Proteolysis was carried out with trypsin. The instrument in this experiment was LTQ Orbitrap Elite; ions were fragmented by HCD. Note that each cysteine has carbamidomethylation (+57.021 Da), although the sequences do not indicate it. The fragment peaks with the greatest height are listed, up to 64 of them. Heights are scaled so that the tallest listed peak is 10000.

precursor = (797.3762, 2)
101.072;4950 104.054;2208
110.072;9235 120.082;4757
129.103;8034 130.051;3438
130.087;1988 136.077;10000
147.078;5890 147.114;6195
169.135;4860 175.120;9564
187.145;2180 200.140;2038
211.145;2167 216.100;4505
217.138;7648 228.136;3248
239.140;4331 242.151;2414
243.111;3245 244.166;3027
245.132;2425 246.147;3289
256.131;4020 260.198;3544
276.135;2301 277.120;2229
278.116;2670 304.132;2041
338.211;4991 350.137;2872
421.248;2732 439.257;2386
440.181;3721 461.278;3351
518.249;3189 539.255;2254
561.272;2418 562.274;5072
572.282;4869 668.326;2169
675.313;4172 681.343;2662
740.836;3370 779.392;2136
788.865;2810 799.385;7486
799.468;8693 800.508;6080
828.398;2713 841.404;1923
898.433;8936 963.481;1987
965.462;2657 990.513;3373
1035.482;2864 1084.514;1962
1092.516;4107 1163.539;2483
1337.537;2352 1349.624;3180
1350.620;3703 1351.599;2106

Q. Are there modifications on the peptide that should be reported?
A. None.

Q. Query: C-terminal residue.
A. Arginine [R].

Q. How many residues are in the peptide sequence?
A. Its length is 14 residues.

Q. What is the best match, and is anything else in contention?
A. IMGEAGHGCMVYLR
P(correct): 99%

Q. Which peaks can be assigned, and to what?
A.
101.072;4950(?) 104.054;2208(imm. M)
110.072;9235(imm. H) 120.082;4757(?)
129.103;8034(?) 130.051;3438(?)
130.087;1988(?) 136.077;10000(imm. Y)
147.078;5890(?) 147.114;6195(?)
169.135;4860(?) 175.120;9564(y1)
187.145;2180(?) 200.140;2038(?)
211.145;2167(?) 216.100;4505(?)
217.138;7648(a2) 228.136;3248(?)
239.140;4331(?) 242.151;2414(?)
243.111;3245(?) 244.166;3027(?)
245.132;2425(b2) 246.147;3289(?)
256.131;4020(?) 260.198;3544(?)
276.135;2301(?) 277.120;2229(?)
278.116;2670(?) 304.132;2041(?)
338.211;4991(?) 350.137;2872(?)
421.248;2732(?) 439.257;2386(?)
440.181;3721(?) 461.278;3351(?)
518.249;3189(y8^2) 539.255;2254(?)
561.272;2418(?) 562.274;5072(?)
572.282;4869(?) 668.326;2169(?)
675.313;4172(y12^2) 681.343;2662(?)
740.836;3370(y13^2) 779.392;2136(?)
788.865;2810(p-NH3^2) 799.385;7486(?)
799.468;8693(?) 800.508;6080(?)
828.398;2713(?) 841.404;1923(y6)
898.433;8936(y7) 963.481;1987(?)
965.462;2657(?) 990.513;3373(?)
1035.482;2864(y8) 1084.514;1962(?)
1092.516;4107(y9) 1163.539;2483(y10)
1337.537;2352(?) 1349.624;3180(y12)
1350.620;3703(y12+i) 1351.599;2106(?)